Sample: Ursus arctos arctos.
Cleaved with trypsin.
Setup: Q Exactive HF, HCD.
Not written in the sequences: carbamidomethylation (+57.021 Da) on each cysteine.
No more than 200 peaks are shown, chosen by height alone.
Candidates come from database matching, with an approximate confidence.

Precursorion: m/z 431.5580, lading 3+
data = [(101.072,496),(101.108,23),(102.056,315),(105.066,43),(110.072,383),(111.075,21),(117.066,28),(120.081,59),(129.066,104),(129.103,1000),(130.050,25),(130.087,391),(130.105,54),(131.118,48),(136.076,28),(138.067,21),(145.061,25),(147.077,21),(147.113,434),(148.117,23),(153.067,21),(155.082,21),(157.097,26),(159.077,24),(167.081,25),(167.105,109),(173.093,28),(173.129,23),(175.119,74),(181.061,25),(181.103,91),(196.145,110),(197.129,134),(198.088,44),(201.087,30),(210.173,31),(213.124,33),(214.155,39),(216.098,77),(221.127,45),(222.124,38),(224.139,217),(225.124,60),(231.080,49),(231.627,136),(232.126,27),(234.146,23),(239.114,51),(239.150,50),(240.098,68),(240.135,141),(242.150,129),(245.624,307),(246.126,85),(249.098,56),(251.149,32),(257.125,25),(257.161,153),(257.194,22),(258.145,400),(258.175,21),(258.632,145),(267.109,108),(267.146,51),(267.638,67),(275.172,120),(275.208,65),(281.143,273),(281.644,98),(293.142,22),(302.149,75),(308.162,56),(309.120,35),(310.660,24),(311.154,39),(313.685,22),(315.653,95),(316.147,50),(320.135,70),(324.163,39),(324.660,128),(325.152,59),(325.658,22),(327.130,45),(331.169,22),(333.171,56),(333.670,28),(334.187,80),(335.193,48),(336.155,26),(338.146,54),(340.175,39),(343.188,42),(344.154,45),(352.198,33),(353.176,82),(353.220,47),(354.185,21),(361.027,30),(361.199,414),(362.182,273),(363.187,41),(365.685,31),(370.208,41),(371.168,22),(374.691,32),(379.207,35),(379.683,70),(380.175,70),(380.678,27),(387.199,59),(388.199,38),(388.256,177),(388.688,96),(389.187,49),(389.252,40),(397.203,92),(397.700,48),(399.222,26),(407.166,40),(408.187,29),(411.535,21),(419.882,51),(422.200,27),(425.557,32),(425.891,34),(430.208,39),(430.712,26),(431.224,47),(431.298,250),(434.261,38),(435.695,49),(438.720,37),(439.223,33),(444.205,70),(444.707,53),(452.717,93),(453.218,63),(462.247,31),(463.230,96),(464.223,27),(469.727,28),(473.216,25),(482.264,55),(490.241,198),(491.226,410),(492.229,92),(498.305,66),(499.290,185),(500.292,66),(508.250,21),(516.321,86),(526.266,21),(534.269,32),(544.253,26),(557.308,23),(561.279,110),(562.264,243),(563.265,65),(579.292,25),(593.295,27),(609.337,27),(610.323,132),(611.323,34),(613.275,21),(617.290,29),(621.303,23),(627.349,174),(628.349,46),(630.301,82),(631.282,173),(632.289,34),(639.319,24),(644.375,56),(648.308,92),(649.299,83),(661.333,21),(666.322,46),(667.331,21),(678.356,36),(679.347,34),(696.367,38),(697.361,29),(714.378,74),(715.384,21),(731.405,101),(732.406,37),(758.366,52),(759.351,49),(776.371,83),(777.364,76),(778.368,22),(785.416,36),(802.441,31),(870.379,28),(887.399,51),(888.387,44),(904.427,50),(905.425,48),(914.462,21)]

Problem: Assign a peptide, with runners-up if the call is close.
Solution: [Gln->pyro-Glu]-QLHEASQQLQK
Posterior probability: 99%

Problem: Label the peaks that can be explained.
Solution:
  101.072 immonium Q
  101.108 immonium K
  102.056 immonium E
  110.072 immonium H
  111.075 immonium H iso1
  129.103 y1-18
  130.087 y1-17
  130.105 y1-18 iso1
  147.113 y1
  148.117 y1 iso1
  197.129 a2
  225.124 b2
  257.161 y2-18
  258.145 y2-17
  275.172 y2
  316.147 b6-18^2
  320.135 int HEA-18
  325.152 b6^2
  334.187 a3
  338.146 int HEA
  362.182 b3
  363.187 b3 iso1
  370.208 int QQL
  380.175 b7-18^2
  380.678 b7-18^2 iso1
  388.256 y3
  425.557 prec-18^3
  425.891 prec-18^3 iso1
  444.205 b8-18^2
  444.707 b8-18^2 iso1
  463.230 a4
  473.216 b4-18
  491.226 b4
  492.229 b4 iso1
  498.305 y4-18
  499.290 y4-17
  500.292 y4-17 iso1
  516.321 y4
  526.266 y9-17^2
  534.269 a5
  544.253 b5-18
  562.264 b5
  563.265 b5 iso1
  621.303 a6
  627.349 y5-17
  628.349 y5-17 iso1
  631.282 b6-18
  632.289 b6-18 iso1
  644.375 y5
  649.299 b6
  714.378 y6-17
  715.384 y6-17 iso1
  731.405 y6
  732.406 y6 iso1
  759.351 b7-18
  777.364 b7
  778.368 b7 iso1
  785.416 y7-17
  802.441 y7
  887.399 b8-18
  888.387 b8-17
  914.462 y8-17

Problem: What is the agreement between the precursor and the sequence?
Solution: The error is +0.1 ppm, given a calculated m/z of 431.5580.

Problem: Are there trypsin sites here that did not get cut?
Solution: Count: 0.